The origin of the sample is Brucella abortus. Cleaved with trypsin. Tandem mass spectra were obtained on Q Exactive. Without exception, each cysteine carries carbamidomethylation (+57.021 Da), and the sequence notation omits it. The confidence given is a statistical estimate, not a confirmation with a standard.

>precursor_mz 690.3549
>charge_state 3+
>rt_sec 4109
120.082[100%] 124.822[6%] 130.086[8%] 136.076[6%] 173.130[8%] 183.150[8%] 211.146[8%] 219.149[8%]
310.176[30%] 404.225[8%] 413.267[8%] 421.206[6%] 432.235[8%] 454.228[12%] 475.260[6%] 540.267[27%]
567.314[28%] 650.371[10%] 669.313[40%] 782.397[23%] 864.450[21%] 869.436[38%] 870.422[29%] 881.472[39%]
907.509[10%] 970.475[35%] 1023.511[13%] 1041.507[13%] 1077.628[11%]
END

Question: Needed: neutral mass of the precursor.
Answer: The expression (m/z − 1.00728) × 3 evaluates to 2068.043 Da.

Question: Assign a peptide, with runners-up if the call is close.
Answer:
1. IPLENIGSGFATSLETEYK (99%)

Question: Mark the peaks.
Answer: immonium F 120.082, y1-NH3 130.086, immonium Y 136.076, a2 183.150, b2 211.146, y2 310.176, y3-H2O 421.206, internal PLEN 454.228, y4 540.267, b5 567.314, y5 669.313, y6 782.397, b9-NH3 864.450, y7 869.436, b9 881.472, y8 970.475, y9-H2O 1023.511, y9 1041.507

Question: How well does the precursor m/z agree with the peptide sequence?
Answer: The error is +3.1 ppm, given a calculated m/z of 690.3528.